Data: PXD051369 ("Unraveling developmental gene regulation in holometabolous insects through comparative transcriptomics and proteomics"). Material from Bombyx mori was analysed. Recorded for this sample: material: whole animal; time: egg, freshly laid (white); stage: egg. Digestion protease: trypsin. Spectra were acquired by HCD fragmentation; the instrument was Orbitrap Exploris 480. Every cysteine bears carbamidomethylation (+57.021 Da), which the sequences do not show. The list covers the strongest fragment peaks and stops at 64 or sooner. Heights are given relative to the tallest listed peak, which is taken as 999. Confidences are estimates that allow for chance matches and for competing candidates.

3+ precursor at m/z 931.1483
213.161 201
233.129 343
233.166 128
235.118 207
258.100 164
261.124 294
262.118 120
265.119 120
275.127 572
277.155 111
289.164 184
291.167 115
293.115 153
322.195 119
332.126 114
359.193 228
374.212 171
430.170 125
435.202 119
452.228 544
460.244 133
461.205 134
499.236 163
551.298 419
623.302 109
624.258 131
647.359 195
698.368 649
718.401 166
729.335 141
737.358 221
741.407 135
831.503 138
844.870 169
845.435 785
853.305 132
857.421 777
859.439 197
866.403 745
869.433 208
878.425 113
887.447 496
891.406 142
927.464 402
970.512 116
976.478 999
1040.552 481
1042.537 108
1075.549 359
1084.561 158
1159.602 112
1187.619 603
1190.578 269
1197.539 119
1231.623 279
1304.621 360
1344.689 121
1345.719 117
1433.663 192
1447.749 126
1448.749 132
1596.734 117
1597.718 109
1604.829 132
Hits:
* VLVYHEGELFPYLFNIPHYTPDK - very strong
Modifications: none; Chemical formula: C136H191N29O35; Theoretical neutral mass: 2790.4057 Da; Bonds covered: 13 of 22; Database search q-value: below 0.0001; Measured neutral mass: 2790.423 Da
Ion assignments: [(213.16, "b2"), (359.19, "y3"), (374.21, "int PYL"), (460.24, "y4"), (499.24, "int PHYT"), (623.30, "y5"), (741.41, "b6"), (845.44, "b14-H2O 2+"), (857.42, "y7"), (927.46, "b8"), (970.51, "y8"), (1040.55, "b9"), (1084.56, "y9"), (1187.62, "b10"), (1231.62, "y10"), (1344.69, "y11"), (1447.75, "b12"), (1448.75, "b12 isotope"), (1604.83, "y13")]